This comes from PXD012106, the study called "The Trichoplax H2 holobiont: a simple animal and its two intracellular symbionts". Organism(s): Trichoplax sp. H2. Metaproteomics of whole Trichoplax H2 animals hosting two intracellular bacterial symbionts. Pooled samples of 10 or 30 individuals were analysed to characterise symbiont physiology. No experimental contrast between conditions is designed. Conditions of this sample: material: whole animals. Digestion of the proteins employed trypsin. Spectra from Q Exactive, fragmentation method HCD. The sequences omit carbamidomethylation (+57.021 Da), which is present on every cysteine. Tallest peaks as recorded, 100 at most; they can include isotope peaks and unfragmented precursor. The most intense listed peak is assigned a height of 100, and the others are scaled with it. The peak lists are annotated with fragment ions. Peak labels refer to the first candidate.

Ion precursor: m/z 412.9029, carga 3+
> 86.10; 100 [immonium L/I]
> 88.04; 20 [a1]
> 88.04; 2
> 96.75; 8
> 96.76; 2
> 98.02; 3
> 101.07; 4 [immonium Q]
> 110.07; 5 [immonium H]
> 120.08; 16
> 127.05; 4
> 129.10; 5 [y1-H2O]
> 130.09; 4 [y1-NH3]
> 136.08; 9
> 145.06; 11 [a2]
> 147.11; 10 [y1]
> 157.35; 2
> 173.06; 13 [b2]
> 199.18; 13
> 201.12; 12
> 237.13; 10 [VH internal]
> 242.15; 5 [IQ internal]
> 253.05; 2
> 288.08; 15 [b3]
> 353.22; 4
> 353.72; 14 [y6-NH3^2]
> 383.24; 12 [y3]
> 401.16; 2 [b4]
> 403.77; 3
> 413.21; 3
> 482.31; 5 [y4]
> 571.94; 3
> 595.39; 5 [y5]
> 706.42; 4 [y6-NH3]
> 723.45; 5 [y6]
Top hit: DGDIIQLVHVK 0.99
Error: -0.4 ppm
Share of listed intensity explained: 74%
Cleavages seen: 8 of 10
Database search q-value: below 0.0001
Neutral mass: 1235.687 Da
Residues whose order the peaks leave open: D1-G2, H9-V10